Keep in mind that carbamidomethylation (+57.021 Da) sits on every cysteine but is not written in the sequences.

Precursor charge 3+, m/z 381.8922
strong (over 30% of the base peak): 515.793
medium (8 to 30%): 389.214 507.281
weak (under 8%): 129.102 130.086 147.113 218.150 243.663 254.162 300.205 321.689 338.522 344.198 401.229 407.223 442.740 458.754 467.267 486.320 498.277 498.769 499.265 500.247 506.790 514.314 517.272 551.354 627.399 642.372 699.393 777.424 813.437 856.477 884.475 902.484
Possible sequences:
  LPRFLQGNAK	0.99
Modified residues: none
Molecular formula: C52H86N16O13
Theoretical neutral mass: 1142.6560 Da
Intensity explained: 84%
Cleavages seen: 8 of 9
Observed mass: 1142.655 Da
Order not shown by the fragments: G7-N8
Fragment matches:
- 129.102: y1-18
- 130.086: y1-17
- 147.113: y1
- 218.150: y2
- 254.162: internal PR
- 344.198: y9(3+)
- 389.214: y4
- 401.229: internal PRF
- 458.754: y8-17(2+)
- 467.267: y8(2+)
- 486.320: a4
- 500.247: y5-17
- 507.281: y9-17(2+)
- 514.314: b4
- 515.793: y9(2+)
- 517.272: y5
- 627.399: b5
- 642.372: internal PRFLQ
- 699.393: internal PRFLQG
- 777.424: y7

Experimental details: Sample details: run type: standard. The peptide ions were fragmented by HCD. The sample consists of synthetic peptides.